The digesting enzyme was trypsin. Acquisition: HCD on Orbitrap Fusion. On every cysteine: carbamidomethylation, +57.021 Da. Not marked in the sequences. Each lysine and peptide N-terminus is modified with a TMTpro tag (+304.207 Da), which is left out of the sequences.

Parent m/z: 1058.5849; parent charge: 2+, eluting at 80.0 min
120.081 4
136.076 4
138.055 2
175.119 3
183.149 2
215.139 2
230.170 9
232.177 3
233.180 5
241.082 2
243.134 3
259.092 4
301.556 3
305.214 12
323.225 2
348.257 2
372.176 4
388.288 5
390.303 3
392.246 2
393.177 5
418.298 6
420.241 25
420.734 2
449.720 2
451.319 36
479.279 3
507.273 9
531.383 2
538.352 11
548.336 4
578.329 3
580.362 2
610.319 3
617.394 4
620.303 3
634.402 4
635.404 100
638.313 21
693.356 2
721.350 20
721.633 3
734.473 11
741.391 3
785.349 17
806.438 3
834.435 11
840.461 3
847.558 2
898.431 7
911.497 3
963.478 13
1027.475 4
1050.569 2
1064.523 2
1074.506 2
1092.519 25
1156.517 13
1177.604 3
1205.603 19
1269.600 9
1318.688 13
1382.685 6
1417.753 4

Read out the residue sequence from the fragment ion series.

With m/z 1058.5849 and charge 2+, the precursor has a neutral mass of 2115.155 Da.

Take water plus a proton (19.018) as the start and read the y series from the C-terminus:
y1 451.319: +432.301 = K(+304.21)
y2 538.352: +87.033 = S
y3 635.404: +97.052 = P
y4 734.473: +99.069 = V
y5 847.558: +113.085 = L/I
Intact peptide (MH+) less the final y ion: 1268.60 = a gap of unknown composition

b ions in order from the N-terminus, measured from a proton (1.007):
b1 420.241: +419.234 = D with the terminal +304.21
b2 507.273: +87.032 = S
b3 638.313: +131.040 = M
b4 785.349: +147.036 = M(+15.99)
b5 898.431: +113.082 = L/I
b6 1027.475: +129.044 = E
b7 1156.517: +129.042 = E
b8 1269.600: +113.083 = L/I
b9 1382.685: +113.085 = L/I

It matches DSMM(ox)IEELLVPSK, which is 2115.145 Da by calculation. These steps cannot tell L from I.

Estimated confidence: 0.99
Assigned peaks: 635.404 y3 | 451.319 y1 | 1092.519 b7-CH4SO | 420.241 b1 | 638.313 b3 | 721.350 b4-CH4SO | 1205.603 b8-CH4SO | 785.349 b4 | 963.478 b6-CH4SO | 1156.517 b7 | 1318.688 b9-CH4SO | 305.214 intact tag | 834.435 b5-CH4SO | 538.352 y2 | 734.473 y4 | 1269.600 b8 | 507.273 b2 | 898.431 b5 | 1382.685 b9 | 372.176 int. IEE | 1027.475 b6 | 1417.753 b10-CH4SO | 617.394 y3-H2O | 259.092 int. EE | 243.134 int. IE | 479.279 a2 | 610.319 a3 | 620.303 b3-H2O | 241.082 int. EE-H2O | 392.246 a1 | 215.139 int. IE-CO | 847.558 y5